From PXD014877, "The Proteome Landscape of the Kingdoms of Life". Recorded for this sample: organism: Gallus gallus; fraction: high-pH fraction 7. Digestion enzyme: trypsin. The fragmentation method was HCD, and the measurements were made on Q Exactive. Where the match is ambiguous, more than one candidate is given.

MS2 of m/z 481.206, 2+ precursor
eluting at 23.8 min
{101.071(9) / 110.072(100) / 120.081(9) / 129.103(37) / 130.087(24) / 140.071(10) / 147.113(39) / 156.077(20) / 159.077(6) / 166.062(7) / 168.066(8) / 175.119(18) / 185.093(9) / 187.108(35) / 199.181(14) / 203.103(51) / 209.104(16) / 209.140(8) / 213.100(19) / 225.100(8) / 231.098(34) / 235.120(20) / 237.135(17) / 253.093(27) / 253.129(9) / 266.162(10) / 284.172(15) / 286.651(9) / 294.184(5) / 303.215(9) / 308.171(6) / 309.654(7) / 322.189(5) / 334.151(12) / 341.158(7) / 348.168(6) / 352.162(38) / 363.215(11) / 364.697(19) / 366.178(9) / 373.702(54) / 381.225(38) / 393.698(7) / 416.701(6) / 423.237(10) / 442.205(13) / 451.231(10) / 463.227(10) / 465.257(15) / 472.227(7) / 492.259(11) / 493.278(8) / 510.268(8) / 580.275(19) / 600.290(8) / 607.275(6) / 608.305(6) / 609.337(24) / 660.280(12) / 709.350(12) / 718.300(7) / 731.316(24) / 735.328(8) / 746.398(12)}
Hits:
#1 TEASMTQGH, probability 0.99
Modified residues: none; Molecular formula: C37H60N12O16S; Explained intensity: 27%; Backbone bonds with an ion: 6 of 8; Source protein: Pyridoxal phosphate homeostasis protein (PROSC, A0A8V0Z0W5); Residues: 324-332; Species: Gallus gallus; Residues whose order the peaks leave open: T1-E2, S4-M5
Peak identities: 101.07 -> Imm-Q | 110.07 -> Imm-H | 156.08 -> y1 | 203.10 -> a2 | 213.10 -> y2 | 231.10 -> b2 | 341.16 -> y3 | 442.21 -> y4 | 660.28 -> y6 | 731.32 -> y7